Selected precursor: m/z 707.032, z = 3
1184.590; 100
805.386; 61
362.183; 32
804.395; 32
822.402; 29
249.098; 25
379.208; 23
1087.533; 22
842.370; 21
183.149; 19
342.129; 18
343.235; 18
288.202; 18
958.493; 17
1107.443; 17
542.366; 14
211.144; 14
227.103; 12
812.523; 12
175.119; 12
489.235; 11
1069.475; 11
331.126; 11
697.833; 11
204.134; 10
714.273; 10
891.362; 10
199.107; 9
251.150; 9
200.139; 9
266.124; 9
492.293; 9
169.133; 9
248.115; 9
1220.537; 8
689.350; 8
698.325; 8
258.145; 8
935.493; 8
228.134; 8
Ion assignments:
internal LP-28	183.149
internal PE-28	199.107
internal AK	200.139
internal LP	211.144
internal PE	227.103
b(2)-18	248.115
b(2)-17	249.098
internal HL	251.150
b(2)	266.124
internal SQD	331.126
internal PED	342.129
y(3)	343.235
b(3)-17	362.183
b(3)	379.208
b(4)	492.293
y(5)	542.366
internal PEDWDA	714.273
b(7)-18	804.395
b(7)-17	805.386
b(7)	822.402
b(8)	935.493
y(8)	958.493
y(9)	1087.533
y(10)	1184.590
Likeliest peptide: QHLLSQDLPEDWDAKPVK - 0.99
Modifications: none
Elemental formula: C95H147N25O30
Theoretical neutral mass: 2118.0746 Da
Matched intensity: 74%
Bonds covered: 9 of 17
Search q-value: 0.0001
Measured neutral mass: 2118.074 Da
Stretches of unproven order: Q1-H2, S5-D7, D11-D13, A14-K15, P16-K18

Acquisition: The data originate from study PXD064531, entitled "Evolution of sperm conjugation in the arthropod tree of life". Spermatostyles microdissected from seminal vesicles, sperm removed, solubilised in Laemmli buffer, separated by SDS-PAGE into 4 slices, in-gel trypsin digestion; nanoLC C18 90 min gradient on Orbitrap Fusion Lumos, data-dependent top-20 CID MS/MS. Sample conditions: organism: Cuerna striata; material: spermatostyles (pooled from several males); extract: SDS-PAGE gel slice, in-gel tryptic digest; fraction: gel slice 2. Protease used: trypsin. MS used: Orbitrap Fusion Lumos.